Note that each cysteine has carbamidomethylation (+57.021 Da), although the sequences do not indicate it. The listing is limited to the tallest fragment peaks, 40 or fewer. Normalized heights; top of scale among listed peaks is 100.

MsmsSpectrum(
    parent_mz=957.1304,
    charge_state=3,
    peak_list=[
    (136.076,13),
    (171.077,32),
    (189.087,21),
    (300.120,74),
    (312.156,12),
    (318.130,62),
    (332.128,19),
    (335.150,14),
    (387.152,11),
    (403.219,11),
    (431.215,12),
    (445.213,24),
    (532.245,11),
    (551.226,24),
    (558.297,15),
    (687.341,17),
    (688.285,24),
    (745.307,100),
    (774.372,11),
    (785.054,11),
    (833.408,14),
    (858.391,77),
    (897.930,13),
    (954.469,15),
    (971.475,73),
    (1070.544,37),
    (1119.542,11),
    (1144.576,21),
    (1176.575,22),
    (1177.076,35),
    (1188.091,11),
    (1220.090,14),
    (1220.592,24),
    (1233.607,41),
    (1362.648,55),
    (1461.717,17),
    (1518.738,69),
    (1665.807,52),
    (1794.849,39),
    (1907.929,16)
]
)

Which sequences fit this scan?
TSEISPSM[+15.9949]LLEFGVEYVILGHSECR - 99%

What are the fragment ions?
335.15 (y(2)); 551.23 (y(4)); 688.29 (y(5)); 745.31 (y(6)); 858.39 (y(7)); 971.48 (y(8)); 1070.54 (y(9)); 1233.61 (y(10)); 1362.65 (y(11)); 1461.72 (y(12)); 1518.74 (y(13)); 1665.81 (y(14)); 833.41 (y(14)^2); 1794.85 (y(15)); 897.93 (y(15)^2); 1907.93 (y(16)); 954.47 (y(16)^2); 1176.58 (y(20)^2); 1220.09 (y(21)^2); 189.09 (b(2)); 318.13 (b(3)); 431.22 (b(4)); 1119.54 (y(19)-NH3^2); 1144.58 (y(20)-CH4SO^2); 1188.09 (y(21)-CH4SO^2); 171.08 (b(2)-H2O); 300.12 (b(3)-H2O); 403.22 (a(4)); 332.13 (internal PSM[+15.9949]); 445.21 (internal PSM[+15.9949]L); 558.30 (internal PSM[+15.9949]LL); 687.34 (internal PSM[+15.9949]LLE); 136.08 (imm(Y)); 1177.08 (y(20)^2 13C); 1220.59 (y(21)^2 13C)

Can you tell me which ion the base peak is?
At m/z 745.307: y(6), corresponding to the last 6 residues (GHSECR), charge 1+.